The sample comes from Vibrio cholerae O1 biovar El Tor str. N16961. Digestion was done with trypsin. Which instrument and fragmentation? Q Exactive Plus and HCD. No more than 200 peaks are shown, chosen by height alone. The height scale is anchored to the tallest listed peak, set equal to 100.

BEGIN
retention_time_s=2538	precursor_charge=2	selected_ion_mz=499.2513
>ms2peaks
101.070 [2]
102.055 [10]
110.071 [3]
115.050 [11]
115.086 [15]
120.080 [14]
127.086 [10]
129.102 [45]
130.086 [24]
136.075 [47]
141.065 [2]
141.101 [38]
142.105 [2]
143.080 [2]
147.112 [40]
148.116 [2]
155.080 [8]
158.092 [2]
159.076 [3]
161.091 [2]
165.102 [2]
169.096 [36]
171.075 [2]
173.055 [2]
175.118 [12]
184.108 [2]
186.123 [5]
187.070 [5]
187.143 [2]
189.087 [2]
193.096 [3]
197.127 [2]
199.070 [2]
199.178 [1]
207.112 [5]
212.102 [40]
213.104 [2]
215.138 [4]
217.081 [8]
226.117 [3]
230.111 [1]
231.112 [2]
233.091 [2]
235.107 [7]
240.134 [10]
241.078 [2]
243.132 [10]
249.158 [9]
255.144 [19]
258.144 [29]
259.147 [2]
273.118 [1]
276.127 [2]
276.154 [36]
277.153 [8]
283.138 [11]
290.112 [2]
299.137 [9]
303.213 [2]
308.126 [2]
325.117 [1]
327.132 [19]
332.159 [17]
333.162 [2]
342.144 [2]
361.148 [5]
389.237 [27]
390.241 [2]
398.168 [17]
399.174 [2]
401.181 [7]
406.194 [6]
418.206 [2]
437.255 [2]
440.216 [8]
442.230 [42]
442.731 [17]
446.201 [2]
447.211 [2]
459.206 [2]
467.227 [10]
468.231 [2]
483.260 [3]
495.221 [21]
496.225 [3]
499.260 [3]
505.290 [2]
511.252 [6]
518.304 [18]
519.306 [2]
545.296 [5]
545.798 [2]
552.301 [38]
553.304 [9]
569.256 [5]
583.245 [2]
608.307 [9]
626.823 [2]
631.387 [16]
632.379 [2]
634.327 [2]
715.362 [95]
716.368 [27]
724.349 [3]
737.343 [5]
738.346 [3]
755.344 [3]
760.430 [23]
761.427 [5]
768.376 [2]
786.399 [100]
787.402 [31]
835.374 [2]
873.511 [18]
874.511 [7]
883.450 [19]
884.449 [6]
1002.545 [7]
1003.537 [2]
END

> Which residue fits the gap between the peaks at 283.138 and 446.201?
The separation is 163.063, consistent with tyrosine (Y) at residue mass 163.063.

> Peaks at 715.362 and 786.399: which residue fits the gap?
The spacing comes out at 71.037. That corresponds to alanine (A), residue mass 71.037.

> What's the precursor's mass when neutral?
Subtract 1.00728 from the m/z and multiply the result by 2: 996.488 Da.

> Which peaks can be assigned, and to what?
786.399 y6 | 715.362 y5 | 136.075 immonium Y | 129.102 y1-18 | 442.230 y7^2+ | 147.112 y1 | 212.102 b3 | 552.301 y4 | 141.101 internal PA-28 | 169.096 internal PA | 276.154 y2 | 787.402 y6 13C | 258.144 y2-18 | 716.368 y5 13C | 389.237 y3 | 130.086 y1-17 | 495.221 internal PAYY | 255.144 a4 | 883.450 y7 | 327.132 internal YY | 332.159 internal PAY | 398.168 internal AYY | 442.731 y7^2+ 13C | 283.138 b4 | 115.050 b2 | 127.086 internal GP-28 | 102.055 immonium E | 243.132 internal IE | 299.137 internal YY-28 | 553.304 y4 13C | 249.158 internal YI-28 | 608.307 internal PAYYI | 440.216 internal YYI | 155.080 internal GP | 277.153 internal YI | 235.107 internal AY | 884.449 y7 13C | 406.194 internal YIE | 511.252 internal AYYI | 569.256 internal YYIE | 737.343 internal PAYYIE | 207.112 internal AY-28 | 215.138 internal IE-28 | 496.225 internal PAYY 13C | 226.117 internal GPA | 738.346 internal PAYYIE 13C | 446.201 b5 | 418.206 a5 | 213.104 b3 13C | 142.105 internal PA-28 13C | 390.241 y3 13C | 148.116 y1 13C | 333.162 internal PAY 13C | 184.108 a3 | 399.174 internal AYY 13C | 259.147 y2-18 13C

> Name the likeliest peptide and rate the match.
GGPAYYIEK
How sure: high

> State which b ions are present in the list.
b2, b3, b4 and b5.

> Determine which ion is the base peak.
At m/z 786.399 the ion is y6, which denotes the last 6 residues (AYYIEK), charge 1+.

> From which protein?
Sodium/alanine symporter (VC_0784, Q9KTV3), residues 125 to 133.

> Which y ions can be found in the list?
y1, y2, y3, y4, y5, y6 and y7.